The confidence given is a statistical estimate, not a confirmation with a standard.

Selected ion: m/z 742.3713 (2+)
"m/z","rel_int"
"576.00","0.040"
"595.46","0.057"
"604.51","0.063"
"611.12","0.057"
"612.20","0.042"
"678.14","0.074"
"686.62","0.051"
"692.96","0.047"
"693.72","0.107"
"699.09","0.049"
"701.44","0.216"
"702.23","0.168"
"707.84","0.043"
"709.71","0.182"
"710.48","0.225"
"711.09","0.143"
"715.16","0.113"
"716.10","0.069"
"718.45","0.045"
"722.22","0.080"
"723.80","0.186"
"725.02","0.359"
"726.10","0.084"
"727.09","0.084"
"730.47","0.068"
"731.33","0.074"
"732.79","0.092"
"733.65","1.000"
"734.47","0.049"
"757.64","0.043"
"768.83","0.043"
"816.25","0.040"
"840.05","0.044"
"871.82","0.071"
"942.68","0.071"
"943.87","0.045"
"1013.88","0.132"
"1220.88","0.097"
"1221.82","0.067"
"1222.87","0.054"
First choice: EM[Oxidation]GHAANAGLQGALK
Match confidence: near certain, 99%
Modified residues: oxidation on M2; Theoretical neutral mass: 1482.7249 Da; Error: +2.1 ppm; Share of listed intensity explained: 40%; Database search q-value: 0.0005; Observed mass: 1482.728 Da
Annotation:
576.00: y12²⁺
595.46: b6-H2O
678.14: y14²⁺
686.62: y7
710.48: b7-NH3
733.65: p-H2O²⁺
757.64: y8
871.82: y9
942.68: y10
943.87: y10 13C
1013.88: y11

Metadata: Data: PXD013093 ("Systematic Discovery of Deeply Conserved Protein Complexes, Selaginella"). The sample analysed here came from Selaginella moellendorffii. Sample details: run type: fraction series; material: green tissue; extract: native protein extract, size exclusion chromatography; fraction: SEC fraction 06. Enzyme: trypsin. MS used: Orbitrap Fusion Lumos. Fragment m/z values are accurate only to about 0.5.